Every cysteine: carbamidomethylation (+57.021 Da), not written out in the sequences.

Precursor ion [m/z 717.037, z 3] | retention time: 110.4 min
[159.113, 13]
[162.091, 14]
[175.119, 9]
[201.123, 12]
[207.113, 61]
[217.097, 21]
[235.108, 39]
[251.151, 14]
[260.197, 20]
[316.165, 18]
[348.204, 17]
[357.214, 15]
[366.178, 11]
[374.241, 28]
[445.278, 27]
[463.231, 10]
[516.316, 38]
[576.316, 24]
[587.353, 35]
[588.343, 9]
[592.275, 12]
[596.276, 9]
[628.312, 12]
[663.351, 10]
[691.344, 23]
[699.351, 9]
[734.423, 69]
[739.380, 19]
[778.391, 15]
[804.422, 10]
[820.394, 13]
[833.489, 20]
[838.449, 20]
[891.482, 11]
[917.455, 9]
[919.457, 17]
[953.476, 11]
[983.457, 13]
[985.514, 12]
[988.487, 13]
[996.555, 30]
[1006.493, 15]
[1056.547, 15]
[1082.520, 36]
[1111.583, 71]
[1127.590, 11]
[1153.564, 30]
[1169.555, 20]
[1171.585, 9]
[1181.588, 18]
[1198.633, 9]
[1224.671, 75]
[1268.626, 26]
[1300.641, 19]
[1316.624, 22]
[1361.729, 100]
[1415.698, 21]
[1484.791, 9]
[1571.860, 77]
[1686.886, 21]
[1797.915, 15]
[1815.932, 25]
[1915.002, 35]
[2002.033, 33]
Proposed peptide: FSVEDPLHLDYVFAAANLK (secure)
Mods: none | Molecular formula: C101H149N23O29 | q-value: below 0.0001 | Neutral mass: 2148.089 Da | Order taken from the database: P6-L7, L18-K19
Identified fragments: 260.197 y_2+, 374.241 y_3+, 445.278 y_4+, 516.316 y_5+, 587.353 y_6+, 734.423 y_7+, 833.489 y_8+, 996.555 y_9+, 1111.583 y_10+, 1224.671 y_11+, 1361.729 y_12+, 1571.860 y_14+, 1686.886 y_15+, 1815.932 y_16+, 1915.002 y_17+, 2002.033 y_18+, 235.108 b_2+, 463.231 b_8++, 1153.564 b_10+, 1316.624 b_11+, 1415.698 b_12+, 357.214 y_3-NH3+, 1797.915 y_16-H2O+, 217.097 b_2-H2O+, 316.165 b_3-H2O+, 699.351 b_12-H2O++, 207.113 a_2+, 251.151 internal LH, 348.204 internal PLH, 366.178 internal HLD, 576.316 internal PLHLD, 739.380 internal PLHLDY

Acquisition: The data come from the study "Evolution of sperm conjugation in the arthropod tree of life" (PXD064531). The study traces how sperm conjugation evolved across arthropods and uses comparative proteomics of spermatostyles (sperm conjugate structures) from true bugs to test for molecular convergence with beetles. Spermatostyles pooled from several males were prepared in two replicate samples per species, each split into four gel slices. Conditions of this sample: organism: Cuerna striata; material: spermatostyles (pooled from several males); extract: SDS-PAGE gel slice, in-gel tryptic digest; fraction: gel slice 2. Digestion enzyme: trypsin. The measurements were made on Orbitrap Fusion Lumos.